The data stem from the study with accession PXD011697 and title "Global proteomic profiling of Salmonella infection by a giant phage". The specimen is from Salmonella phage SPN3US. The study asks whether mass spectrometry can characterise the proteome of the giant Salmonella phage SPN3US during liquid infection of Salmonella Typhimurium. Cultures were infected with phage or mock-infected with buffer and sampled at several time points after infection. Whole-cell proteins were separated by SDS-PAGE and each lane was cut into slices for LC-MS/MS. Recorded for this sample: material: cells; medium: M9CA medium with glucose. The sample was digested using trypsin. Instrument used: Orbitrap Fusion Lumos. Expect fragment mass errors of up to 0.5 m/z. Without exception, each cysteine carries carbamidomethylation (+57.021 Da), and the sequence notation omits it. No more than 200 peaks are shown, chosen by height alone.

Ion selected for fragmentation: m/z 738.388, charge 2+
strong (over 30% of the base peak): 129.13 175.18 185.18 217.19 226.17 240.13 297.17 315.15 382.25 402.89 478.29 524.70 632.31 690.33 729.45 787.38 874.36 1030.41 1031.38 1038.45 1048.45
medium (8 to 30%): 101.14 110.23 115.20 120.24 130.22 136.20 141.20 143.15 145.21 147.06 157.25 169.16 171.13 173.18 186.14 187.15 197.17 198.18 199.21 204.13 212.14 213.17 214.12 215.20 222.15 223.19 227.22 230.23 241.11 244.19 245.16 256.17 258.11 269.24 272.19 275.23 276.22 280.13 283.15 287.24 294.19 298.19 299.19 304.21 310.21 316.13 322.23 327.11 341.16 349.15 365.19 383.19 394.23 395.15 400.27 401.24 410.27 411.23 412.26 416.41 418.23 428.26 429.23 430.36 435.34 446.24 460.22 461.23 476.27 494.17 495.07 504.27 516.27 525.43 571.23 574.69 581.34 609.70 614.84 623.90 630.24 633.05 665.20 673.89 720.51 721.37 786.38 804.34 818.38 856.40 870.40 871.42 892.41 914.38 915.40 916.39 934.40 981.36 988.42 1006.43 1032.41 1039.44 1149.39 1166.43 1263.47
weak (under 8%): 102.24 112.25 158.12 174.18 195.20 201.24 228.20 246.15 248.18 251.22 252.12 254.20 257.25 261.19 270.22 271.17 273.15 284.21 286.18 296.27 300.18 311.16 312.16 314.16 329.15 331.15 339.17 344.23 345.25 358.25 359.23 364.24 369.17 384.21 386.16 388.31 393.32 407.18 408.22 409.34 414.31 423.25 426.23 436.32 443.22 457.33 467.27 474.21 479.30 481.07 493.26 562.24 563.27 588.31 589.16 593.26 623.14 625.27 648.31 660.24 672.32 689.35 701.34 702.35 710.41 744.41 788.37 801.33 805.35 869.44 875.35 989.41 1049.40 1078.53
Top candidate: IVPQGYQWTVER
Probability: 99%
Mods: none | Formula: C68H102N18O19 | Backbone bonds with an ion: 9 of 11 | Observed mass: 1474.761 Da | Order taken from the database: I1-V2, T9-V10
Interpreted peaks:
175.18,y1
304.21,y2
504.27,y4
690.33,y5
818.38,y6
981.36,y7
1038.45,y8
1166.43,y9
632.31,y10^2+
213.17,b2
310.21,b3
786.38,b7
286.18,y2-H2O
386.16,y3-NH3
672.32,y5-H2O
801.33,y6-NH3
195.20,b2-H2O
478.29,b5-NH3
185.18,a2
410.27,a4
467.27,a5
729.45,p-H2O^2+
479.30,b5-NH3 13C
1039.44,y8 13C